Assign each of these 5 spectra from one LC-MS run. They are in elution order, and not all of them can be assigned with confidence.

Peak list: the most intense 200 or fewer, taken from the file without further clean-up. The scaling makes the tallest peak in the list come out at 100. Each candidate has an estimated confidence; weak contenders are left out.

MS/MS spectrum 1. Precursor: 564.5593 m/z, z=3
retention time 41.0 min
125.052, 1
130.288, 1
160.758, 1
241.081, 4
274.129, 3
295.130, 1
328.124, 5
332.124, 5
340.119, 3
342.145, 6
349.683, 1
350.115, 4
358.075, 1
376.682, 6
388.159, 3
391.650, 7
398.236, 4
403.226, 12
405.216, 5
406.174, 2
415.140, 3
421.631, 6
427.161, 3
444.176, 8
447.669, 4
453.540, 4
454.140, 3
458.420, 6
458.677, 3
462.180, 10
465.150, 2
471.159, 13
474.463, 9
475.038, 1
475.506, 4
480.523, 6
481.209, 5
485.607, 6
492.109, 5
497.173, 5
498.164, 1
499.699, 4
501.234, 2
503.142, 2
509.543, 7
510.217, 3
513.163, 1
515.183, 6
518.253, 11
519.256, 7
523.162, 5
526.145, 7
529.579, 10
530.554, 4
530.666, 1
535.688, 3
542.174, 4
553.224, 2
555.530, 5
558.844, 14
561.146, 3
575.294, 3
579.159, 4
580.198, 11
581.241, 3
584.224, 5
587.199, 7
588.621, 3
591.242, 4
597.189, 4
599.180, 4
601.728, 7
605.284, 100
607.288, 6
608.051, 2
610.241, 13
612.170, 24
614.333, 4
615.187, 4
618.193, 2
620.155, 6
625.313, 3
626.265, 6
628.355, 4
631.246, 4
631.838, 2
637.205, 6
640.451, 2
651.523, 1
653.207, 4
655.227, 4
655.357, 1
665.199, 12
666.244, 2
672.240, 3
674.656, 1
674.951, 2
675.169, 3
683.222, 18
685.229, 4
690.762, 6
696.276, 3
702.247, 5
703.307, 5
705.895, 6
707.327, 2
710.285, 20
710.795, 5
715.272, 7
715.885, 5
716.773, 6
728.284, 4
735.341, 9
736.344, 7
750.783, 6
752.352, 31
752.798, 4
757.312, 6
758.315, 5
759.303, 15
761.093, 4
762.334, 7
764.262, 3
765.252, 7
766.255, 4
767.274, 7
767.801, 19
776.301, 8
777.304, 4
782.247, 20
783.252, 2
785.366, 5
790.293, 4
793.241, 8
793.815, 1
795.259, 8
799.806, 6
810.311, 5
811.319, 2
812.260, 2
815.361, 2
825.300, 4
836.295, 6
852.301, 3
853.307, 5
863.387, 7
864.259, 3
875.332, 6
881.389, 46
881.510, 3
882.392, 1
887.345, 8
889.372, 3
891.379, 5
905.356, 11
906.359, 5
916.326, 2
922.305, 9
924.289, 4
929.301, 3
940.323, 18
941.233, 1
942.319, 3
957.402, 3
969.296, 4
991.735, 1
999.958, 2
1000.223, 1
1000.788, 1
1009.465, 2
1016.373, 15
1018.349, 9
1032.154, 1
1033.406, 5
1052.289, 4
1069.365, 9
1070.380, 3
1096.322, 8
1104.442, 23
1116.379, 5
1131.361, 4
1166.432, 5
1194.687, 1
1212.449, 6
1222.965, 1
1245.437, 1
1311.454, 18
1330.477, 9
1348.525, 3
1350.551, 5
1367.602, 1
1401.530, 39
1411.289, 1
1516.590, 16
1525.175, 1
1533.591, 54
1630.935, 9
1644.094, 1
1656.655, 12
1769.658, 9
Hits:
1. SANAEDAQEFSDVER with an aluminium ion in place of three protons (+23.958 Da); the site is not settled: highly likely
Peak annotations: y5 605.284, y13 1533.591, y12-H2O 1401.530, y6 752.352, y9 1104.442, y12 2+ 710.285, b9 940.323, y13-NH3 1516.590, y8-NH3 1016.373, y10 2+ 610.241, y3 403.226, y4 518.253, y7 905.356, b9-H2O 922.305, b10-H2O 1069.365, y7-H2O 887.345, y7-H2O 2+ 444.176, y4 M+1 519.256, y10-NH3 2+ 601.728, y6 2+ 376.682, y8 1033.406, y7 M+1 906.359, y11 1348.525, y4-NH3 501.234, y11-NH3 2+ 666.244, y14-H2O 2+ 793.815

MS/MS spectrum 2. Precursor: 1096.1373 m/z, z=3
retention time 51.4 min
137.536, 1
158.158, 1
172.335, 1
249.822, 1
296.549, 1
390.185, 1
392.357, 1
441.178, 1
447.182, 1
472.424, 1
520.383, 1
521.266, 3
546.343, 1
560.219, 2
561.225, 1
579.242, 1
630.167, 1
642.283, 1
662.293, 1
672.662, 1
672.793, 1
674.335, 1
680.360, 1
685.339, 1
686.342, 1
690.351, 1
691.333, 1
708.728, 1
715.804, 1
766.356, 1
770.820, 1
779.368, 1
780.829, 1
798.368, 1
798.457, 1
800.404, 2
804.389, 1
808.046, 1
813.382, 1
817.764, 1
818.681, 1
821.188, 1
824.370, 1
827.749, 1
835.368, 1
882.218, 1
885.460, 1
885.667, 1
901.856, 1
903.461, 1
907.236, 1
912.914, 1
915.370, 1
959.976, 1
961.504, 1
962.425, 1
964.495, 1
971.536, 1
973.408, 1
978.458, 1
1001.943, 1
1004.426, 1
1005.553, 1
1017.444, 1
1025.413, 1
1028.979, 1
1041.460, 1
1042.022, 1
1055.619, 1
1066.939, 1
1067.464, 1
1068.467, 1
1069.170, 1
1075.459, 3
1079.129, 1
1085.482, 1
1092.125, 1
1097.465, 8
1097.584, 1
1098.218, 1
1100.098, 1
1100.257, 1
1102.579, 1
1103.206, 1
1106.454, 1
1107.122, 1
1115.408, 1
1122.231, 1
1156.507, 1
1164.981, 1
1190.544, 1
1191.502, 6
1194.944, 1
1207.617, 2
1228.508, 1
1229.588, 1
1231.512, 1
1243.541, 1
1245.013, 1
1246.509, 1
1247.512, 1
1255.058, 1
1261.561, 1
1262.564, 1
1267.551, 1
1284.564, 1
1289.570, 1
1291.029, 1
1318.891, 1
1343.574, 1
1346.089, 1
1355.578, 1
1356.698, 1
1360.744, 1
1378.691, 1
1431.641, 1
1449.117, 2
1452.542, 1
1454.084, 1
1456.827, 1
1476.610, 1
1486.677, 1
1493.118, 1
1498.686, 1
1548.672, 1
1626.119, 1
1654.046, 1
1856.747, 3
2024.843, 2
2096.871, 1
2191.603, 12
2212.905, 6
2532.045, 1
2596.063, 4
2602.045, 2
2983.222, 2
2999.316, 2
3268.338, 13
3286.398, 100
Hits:
1. SSQSSTLSHSNR[+14.0157]GSM[+15.9949]YDGLADNYNYGTTSR: less likely
Peak annotations: precursor 3286.398, y23 2596.063, y5 521.266, y9 1075.459, y16 1856.747, b6-H2O 560.219, y26 2+ 1449.117, y7 798.368, y22-NH3 2+ 1246.509, b20 2096.871, b21 2+ 1106.454, b15-NH3 2+ 780.829, b19-H2O 2+ 1004.426, y24-H2O 2+ 1346.089, b23 2+ 1245.013, y13 1431.641, b27-NH3 2+ 1454.084, b6-H2O M+1 561.225

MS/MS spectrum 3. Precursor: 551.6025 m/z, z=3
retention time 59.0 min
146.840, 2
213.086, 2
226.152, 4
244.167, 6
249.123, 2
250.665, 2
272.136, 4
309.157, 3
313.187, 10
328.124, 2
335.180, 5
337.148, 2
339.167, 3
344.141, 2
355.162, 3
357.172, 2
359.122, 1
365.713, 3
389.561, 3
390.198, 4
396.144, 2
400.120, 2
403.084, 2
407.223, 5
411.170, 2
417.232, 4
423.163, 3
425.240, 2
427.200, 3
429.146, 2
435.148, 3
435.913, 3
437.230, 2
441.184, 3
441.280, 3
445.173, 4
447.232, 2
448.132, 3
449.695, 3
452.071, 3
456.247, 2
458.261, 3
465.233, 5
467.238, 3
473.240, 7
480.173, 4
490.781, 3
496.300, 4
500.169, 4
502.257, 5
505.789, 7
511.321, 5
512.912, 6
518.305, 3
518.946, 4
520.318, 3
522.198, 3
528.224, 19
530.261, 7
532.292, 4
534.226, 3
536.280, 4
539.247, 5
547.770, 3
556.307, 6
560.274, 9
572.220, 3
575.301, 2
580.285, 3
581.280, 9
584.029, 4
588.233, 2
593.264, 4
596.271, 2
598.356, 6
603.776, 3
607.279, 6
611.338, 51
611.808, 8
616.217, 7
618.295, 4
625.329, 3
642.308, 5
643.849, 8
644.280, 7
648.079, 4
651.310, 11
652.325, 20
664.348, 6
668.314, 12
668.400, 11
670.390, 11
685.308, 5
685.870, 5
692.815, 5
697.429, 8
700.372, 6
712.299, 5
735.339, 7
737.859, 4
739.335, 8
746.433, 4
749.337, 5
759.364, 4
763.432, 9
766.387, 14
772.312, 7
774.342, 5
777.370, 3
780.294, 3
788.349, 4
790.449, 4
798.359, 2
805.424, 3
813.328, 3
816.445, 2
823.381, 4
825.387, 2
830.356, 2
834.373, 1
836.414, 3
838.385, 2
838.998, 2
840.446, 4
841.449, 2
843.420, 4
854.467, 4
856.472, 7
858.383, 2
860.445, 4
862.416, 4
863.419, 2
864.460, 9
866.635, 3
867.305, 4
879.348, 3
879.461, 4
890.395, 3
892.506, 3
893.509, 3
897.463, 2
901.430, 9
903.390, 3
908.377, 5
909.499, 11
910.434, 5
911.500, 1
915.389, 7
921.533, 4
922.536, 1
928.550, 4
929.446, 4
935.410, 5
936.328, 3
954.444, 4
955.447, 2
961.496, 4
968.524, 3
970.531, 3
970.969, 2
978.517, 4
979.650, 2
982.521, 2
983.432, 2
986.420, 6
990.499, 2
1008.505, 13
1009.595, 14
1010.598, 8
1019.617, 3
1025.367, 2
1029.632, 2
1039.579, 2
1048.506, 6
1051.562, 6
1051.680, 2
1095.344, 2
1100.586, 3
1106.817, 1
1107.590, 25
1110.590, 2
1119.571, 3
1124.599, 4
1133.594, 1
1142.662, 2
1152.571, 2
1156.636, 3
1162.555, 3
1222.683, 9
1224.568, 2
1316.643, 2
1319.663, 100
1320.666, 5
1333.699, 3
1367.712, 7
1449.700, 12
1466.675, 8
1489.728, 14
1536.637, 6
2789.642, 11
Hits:
1. VSM[+15.9949]PDVELNLKS[+79.9663]PK: almost certain
Error: -2.1 ppm; Share of listed intensity explained: 31%
Peak annotations: y11 1319.663, y11-H3PO4 2+ 611.338, y9 1107.590, y6 766.387, y9-H3PO4 1009.595, y13-CH4SO 1489.728, y8 1008.505, y12-NH3 1449.700, y6-H3PO4 668.400, y3-H3PO4 313.187, y9-H3PO4 M+1 1010.598, y12 1466.675, y10 2+ 611.808, y2 244.167, y11 M+1 1320.666, b7 774.342, y7 879.461, precursor-H3PO4 3+ 518.946, y4-H3PO4 441.280, y13 2+ 777.370, y3 411.170, internal-VELN 456.247, y8-H2O 990.499

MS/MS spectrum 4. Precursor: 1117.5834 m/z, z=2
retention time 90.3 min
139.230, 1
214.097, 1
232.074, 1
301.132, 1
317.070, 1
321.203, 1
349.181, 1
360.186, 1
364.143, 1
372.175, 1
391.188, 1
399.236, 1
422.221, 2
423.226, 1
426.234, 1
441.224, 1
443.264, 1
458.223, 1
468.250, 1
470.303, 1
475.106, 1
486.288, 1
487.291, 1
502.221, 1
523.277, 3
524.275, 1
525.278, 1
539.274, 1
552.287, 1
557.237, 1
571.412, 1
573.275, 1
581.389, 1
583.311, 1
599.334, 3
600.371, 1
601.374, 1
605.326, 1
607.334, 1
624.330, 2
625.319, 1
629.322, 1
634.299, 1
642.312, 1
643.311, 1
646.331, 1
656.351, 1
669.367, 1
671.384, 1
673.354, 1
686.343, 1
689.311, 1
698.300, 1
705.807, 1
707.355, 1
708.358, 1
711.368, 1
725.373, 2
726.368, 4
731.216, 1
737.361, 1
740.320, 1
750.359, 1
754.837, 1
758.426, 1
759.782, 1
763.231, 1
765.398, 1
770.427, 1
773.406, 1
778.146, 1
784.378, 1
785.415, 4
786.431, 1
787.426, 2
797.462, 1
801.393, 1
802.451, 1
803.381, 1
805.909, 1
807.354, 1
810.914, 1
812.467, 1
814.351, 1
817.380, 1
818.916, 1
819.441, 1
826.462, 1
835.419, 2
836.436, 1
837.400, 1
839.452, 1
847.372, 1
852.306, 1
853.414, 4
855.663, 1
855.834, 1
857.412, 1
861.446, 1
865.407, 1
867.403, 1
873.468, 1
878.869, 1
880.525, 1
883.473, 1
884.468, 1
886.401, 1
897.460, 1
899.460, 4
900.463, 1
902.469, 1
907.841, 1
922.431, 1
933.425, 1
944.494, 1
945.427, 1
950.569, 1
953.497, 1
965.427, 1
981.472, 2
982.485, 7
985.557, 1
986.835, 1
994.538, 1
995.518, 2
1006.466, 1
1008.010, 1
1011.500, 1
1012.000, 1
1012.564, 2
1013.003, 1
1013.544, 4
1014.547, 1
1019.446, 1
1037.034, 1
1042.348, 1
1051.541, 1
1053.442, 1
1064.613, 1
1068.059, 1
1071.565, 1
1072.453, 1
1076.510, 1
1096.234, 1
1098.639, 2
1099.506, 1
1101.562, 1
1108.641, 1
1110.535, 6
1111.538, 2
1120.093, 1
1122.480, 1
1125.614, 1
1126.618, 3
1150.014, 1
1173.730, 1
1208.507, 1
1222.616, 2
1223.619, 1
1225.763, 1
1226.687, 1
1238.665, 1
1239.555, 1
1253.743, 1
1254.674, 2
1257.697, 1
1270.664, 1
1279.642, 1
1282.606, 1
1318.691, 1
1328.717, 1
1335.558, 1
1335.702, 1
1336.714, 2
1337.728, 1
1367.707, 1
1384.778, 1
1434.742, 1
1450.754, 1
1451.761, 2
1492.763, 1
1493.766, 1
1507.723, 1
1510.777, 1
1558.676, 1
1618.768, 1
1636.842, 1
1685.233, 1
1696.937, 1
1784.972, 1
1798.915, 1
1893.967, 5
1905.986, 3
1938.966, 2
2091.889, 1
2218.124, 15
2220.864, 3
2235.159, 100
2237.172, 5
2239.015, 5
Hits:
1. VLETK[+27.9949]WNLLQQQTTTTSSK: more likely than not
2. [+27.9949]-VLETKWNLLQQQTTTTSSK: less likely
Positional isomers that this scan does not fully resolve.
Peak annotations, assuming the first: b6 785.415, y8 853.414, b7 899.460, b5 599.334, y5 523.277, b8 1012.564, b8-NH3 995.518, y9 981.472, y11 1222.616, y4 422.221, y6 624.330, y8-H2O 835.419, y7 725.373, y11 M+1 1223.619, b7 M+1 900.463, b9 1125.614, b8-H2O 994.538, b12-NH3 1492.763, y18 2+ 1068.059, b12-NH3 M+1 1493.766, y7-H2O 707.355, y4 M+1 423.226, y17 2+ M+1 1012.000, y17 2+ 1011.500, y12-NH3 1318.691, y12 1335.702, y7-H2O M+1 708.358, y14-NH3 1618.768

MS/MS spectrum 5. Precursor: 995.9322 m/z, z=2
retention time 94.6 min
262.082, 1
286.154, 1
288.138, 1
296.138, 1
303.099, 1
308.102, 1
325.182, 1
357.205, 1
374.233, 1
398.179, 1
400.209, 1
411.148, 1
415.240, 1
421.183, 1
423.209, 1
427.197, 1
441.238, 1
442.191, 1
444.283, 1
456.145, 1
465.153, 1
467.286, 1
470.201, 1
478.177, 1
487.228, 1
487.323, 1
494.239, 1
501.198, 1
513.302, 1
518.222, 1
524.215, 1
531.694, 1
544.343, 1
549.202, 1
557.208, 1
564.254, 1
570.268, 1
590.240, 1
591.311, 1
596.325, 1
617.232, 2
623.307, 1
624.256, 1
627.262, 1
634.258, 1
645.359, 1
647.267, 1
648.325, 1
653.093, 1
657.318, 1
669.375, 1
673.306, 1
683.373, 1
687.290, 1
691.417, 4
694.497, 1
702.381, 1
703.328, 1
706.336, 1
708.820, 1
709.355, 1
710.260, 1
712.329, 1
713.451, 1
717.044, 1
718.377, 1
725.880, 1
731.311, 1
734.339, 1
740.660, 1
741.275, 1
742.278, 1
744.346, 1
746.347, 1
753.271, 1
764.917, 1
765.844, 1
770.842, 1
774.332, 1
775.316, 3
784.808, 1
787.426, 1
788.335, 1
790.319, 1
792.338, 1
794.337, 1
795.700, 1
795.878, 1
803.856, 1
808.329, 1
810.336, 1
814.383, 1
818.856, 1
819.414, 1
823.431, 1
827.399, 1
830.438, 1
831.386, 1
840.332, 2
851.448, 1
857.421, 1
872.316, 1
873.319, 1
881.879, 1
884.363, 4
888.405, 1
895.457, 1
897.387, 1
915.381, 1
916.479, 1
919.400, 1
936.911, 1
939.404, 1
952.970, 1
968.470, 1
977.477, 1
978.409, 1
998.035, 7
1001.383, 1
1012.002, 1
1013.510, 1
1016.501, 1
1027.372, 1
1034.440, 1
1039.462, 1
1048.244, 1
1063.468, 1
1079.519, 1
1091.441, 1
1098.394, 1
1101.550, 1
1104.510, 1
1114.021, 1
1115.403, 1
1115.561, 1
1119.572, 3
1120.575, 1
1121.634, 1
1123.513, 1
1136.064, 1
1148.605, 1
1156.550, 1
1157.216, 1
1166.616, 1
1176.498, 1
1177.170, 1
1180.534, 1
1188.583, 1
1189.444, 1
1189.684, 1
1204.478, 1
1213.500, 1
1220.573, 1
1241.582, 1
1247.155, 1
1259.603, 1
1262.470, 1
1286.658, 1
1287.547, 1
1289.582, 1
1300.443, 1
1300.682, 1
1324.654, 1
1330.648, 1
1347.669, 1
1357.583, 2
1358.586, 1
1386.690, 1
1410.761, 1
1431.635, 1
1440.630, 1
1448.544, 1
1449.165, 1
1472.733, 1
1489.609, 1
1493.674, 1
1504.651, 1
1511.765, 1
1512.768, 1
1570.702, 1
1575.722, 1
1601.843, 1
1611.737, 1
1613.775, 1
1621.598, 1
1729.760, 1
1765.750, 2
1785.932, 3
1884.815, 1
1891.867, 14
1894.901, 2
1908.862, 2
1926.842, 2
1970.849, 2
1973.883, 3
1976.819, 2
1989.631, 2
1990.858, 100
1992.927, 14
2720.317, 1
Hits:
1. GPAFNM[+15.9949]AS[+79.9663]PESDFGINLK: about even
Peak annotations: precursor 1990.858, y6 691.417, y10 1119.572, y15 1765.750, b6-NH3 617.232, y12 1357.583, b8-H3PO4 774.332, y10 M+1 1120.575, y12-H3PO4 1259.603, b10 1098.394, y11-H3PO4 1188.583, y3 374.233, b6-CH4SO 570.268, b6 634.258, y4 487.323, b12 1300.443, y5 544.343, b7-H2O 687.290, b8 872.316, y10-H2O 1101.550, b8 M+1 873.319, b5-NH3 470.201, b5 487.228, y12 M+1 1358.586, y13 1504.651

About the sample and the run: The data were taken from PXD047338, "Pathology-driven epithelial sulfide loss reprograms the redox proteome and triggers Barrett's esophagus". Material from Homo sapiens was analysed. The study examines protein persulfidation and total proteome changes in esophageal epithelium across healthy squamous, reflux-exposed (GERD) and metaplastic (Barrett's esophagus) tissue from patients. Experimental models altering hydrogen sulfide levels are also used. The sample: material: esophageal biopsy. Enzyme used for proteolysis: trypsin. The mass spectrometer used for acquisition was timsTOF Pro 2.